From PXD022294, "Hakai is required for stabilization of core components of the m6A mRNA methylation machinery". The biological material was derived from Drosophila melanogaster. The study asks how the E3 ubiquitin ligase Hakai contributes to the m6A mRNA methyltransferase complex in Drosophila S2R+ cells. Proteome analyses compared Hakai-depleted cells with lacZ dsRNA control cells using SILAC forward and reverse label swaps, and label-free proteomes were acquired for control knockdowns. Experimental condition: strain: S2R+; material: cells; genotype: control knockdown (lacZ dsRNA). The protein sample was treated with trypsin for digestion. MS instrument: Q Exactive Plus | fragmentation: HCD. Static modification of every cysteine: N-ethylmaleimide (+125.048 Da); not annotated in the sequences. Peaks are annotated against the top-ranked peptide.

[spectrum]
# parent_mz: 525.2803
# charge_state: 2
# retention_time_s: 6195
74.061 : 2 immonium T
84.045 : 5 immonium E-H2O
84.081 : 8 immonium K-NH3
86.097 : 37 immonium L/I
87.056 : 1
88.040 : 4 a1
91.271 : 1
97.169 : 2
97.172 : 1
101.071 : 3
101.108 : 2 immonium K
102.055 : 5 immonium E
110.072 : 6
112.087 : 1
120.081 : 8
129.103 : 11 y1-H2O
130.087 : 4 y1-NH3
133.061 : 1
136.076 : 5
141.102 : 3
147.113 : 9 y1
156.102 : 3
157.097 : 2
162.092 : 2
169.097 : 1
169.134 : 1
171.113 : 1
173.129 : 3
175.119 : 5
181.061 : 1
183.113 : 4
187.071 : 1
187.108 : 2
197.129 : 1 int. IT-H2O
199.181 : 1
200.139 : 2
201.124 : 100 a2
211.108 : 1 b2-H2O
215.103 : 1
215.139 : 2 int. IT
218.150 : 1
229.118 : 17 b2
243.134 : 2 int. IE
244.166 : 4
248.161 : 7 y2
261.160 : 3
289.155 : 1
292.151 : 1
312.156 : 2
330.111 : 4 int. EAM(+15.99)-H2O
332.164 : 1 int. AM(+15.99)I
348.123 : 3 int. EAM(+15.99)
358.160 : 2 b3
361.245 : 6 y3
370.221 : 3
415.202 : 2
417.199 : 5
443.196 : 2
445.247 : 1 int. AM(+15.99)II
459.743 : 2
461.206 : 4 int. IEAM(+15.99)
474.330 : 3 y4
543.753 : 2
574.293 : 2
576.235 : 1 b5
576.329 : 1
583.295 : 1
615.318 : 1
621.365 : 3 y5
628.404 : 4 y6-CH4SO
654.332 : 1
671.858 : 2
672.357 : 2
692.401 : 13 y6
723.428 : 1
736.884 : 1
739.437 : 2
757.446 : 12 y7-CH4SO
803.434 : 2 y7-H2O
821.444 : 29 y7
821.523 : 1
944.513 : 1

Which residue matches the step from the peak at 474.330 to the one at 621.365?
Gap: 147.035 | Match: methionine (M) with oxidation | Residue mass: 147.035

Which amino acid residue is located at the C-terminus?
K, lysine.

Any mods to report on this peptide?
Yes: oxidation on M5.

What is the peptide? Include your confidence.
DIEAM(+15.99)IITK (prob. 0.99)

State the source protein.
DNA repair protein RAD50 (rad50, Q9W252), residues 406 to 414 (other genes whose proteins hold it: 1).